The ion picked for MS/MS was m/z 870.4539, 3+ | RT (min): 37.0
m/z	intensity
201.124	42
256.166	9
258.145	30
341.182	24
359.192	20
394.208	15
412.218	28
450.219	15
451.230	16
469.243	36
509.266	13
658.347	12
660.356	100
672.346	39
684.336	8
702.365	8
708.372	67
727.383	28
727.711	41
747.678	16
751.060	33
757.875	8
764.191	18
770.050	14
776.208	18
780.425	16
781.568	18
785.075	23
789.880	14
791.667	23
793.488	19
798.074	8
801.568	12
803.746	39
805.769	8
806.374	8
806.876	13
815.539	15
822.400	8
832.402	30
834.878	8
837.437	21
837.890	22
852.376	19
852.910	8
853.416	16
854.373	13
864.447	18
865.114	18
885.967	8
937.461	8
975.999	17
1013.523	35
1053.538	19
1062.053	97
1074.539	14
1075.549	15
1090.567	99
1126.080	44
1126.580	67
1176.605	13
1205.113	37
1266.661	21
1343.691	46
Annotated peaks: 450.219 y_4, 660.356 y_6, 832.402 y_8, 509.266 y_10(2+), 1074.539 y_11, 1343.691 y_14, 672.346 y_14(2+), 885.967 y_18(2+), 1013.523 y_21(2+), 1062.053 y_22(2+), 1090.567 y_23(2+), 1126.080 y_24(2+), 1176.605 y_25(2+), 1205.113 y_26(2+), 803.746 y_26(3+), 201.124 b_2, 258.145 b_3, 359.192 b_4, 1266.661 b_14, 1053.538 y_22-NH3(2+), 341.182 b_4-H2O, 412.218 b_5-H2O, 469.243 b_6-H2O, 864.447 precursor-H2O(3+), 1075.549 y_11 M+1, 1126.580 y_24(2+) M+1
Sequence: SLGTAGPPSAVKAEPATGGKGDPLSSEK - highly likely
PTMs: none
Elemental formula: C111H185N31O41
Calculated monoisotopic mass: 2608.3344 Da
Precursor error: +2.1 ppm
Intensity explained: 60%
Cleavages seen: 13 of 27
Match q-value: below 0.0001
Source protein: G protein-regulated inducer of neurite outgrowth 1 (GPRIN1, Q7Z2K8)
Position in protein: 499-526
Measured neutral mass: 2608.340 Da

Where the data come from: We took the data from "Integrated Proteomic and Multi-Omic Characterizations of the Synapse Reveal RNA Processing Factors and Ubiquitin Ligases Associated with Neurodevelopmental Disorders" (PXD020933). Species in the dataset: Homo sapiens and Mus musculus. The sample: strain: hiPSC-derived induced neurons; material: induced neurons; time: 3 weeks; extract: postsynaptic density fraction. The sample was digested using trypsin. Setup: Q Exactive, HCD.